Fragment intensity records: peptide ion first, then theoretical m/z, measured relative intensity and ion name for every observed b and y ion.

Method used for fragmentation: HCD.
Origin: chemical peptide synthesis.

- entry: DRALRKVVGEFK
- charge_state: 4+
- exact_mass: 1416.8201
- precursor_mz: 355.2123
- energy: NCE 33
Peak | Peak m/z | relative abundance | ion
1 | 147.1128 | 45 | y1
2 | 272.1353 | 6 | b2
3 | 280.5118 | 9 | b7 3+
4 | 294.1812 | 73 | y2
5 | 306.6824 | 18 | b5 2+
6 | 313.5347 | 4 | b8 3+
7 | 332.5418 | 3 | b9 3+
8 | 343.1725 | 8 | b3
9 | 370.7299 | 100 | b6 2+
10 | 375.5560 | 4 | b10 3+
11 | 403.7422 | 2 | y7 2+
12 | 420.2641 | 28 | b7 2+
13 | 423.2238 | 4 | y3
14 | 424.5788 | 2 | b11 3+
15 | 469.7983 | 6 | b8 2+
16 | 480.2453 | 42 | y4
17 | 498.3091 | 13 | b9 2+
18 | 562.8304 | 23 | b10 2+
19 | 579.3137 | 4 | y5
20 | 612.3576 | 2 | b5

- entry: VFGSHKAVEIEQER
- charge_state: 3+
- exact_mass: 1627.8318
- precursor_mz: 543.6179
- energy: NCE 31
Peak | Peak m/z | relative abundance | ion
1 | 175.1190 | 13 | y1
2 | 247.1441 | 15 | b2
3 | 304.1656 | 6 | b3
4 | 337.6770 | 3 | y5 2+
5 | 364.1979 | 5 | b7 2+
6 | 413.7321 | 2 | b8 2+
7 | 432.2201 | 15 | y3
8 | 478.2534 | 6 | b9 2+
9 | 551.2986 | 7 | y9 2+
10 | 561.2627 | 32 | y4
11 | 599.3168 | 2 | b11 2+
12 | 619.8280 | 18 | y10 2+
13 | 656.3515 | 3 | b6
14 | 663.3461 | 9 | b12 2+
15 | 674.3468 | 24 | y5
16 | 691.8548 | 100 | y12 2+
17 | 727.3886 | 9 | b7
18 | 765.3890 | 73 | y13 2+
19 | 803.3893 | 22 | y6
20 | 826.4570 | 3 | b8
21 | 902.4578 | 16 | y7
22 | 955.4996 | 5 | b9
23 | 973.4949 | 30 | y8
24 | 1101.5898 | 10 | y9

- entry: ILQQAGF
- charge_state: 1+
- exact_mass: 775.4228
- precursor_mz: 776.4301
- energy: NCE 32
Peak | Peak m/z | relative abundance | ion
1 | 166.0863 | 37 | y1
2 | 223.1077 | 57 | y2
3 | 227.1754 | 61 | b2
4 | 294.1448 | 41 | y3
5 | 355.2340 | 100 | b3
6 | 422.2034 | 41 | y4
7 | 483.2926 | 45 | b4
8 | 550.2620 | 17 | y5
9 | 554.3297 | 52 | b5

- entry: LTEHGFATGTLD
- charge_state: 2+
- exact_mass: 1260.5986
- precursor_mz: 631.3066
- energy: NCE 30
Peak | Peak m/z | relative abundance | ion
1 | 134.0448 | 9 | y1
2 | 215.1390 | 28 | b2
3 | 247.1288 | 100 | y2
4 | 348.1765 | 4 | y3
5 | 429.2112 | 7 | b8 2+
6 | 457.7220 | 7 | b9 2+
7 | 481.2405 | 15 | b4
8 | 506.2457 | 7 | y5
9 | 508.2458 | 26 | b10 2+
10 | 538.2620 | 9 | b5
11 | 685.3304 | 27 | b6
12 | 756.3675 | 47 | b7
13 | 857.4152 | 22 | b8
14 | 914.4366 | 42 | b9
15 | 1015.4843 | 99 | b10
16 | 1128.5684 | 5 | b11